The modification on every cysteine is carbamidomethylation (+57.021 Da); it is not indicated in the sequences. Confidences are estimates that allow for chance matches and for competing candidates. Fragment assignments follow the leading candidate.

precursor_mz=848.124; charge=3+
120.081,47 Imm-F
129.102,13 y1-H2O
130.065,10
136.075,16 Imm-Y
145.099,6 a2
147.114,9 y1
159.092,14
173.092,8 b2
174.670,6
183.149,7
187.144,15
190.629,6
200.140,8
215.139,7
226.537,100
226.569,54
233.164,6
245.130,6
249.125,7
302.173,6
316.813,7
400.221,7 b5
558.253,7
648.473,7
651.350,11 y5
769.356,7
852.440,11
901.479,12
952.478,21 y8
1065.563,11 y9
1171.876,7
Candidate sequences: {"TAAGVFVQGLTALTFITEAYNVQK": "90%"}
Modifications: none
Molecular formula: C117H184N28O35
Calculated mass: 2541.3479 Da
Intensity explained: 32%
Bonds covered: 6 of 23
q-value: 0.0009

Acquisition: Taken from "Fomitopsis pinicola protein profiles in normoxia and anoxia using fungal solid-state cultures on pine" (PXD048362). The sample originates from Fomitopsis pinicola. Protease for the digest: trypsin. Spectra from Orbitrap Exploris 480.